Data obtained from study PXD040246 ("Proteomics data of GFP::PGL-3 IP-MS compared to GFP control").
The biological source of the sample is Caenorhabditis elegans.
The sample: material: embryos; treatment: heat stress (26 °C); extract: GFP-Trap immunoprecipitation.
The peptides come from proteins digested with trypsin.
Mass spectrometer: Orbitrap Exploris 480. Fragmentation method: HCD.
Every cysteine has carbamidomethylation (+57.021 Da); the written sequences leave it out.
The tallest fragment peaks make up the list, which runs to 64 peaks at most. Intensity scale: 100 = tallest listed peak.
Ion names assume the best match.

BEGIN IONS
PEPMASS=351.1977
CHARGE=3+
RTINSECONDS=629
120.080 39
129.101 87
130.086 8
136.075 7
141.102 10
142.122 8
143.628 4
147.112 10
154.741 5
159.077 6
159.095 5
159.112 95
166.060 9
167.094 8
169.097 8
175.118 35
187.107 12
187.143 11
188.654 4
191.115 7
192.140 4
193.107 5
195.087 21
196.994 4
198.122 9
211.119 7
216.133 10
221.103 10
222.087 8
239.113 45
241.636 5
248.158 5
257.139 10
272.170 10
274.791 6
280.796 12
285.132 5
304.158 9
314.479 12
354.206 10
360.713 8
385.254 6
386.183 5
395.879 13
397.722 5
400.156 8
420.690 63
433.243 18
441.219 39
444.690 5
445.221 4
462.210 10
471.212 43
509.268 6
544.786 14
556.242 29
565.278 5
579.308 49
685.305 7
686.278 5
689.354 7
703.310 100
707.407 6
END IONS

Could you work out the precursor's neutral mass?
Evaluating 3 × (m/z − 1.00728) gives 1050.571 Da.

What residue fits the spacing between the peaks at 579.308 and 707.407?
The observed gap, 128.099, agrees with the residue mass of lysine (K), 128.095.

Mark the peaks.
y1 = 147.112, y2 = 248.158, y4 2+ = 241.636, y5 = 579.308, y6 = 707.407, y6 2+ = 354.206, y7 2+ = 397.722, y8 2+ = 433.243, b2 = 187.107, y1-H2O = 129.101, y1-NH3 = 130.086, b2-H2O = 169.097, a2 = 159.112, immonium Y = 136.075

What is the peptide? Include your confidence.
1. SVASKPAYTK 99%

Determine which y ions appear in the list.
y1, y2, y4, y5, y6, y7 and y8.

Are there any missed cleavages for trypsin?
Missed sites: 0.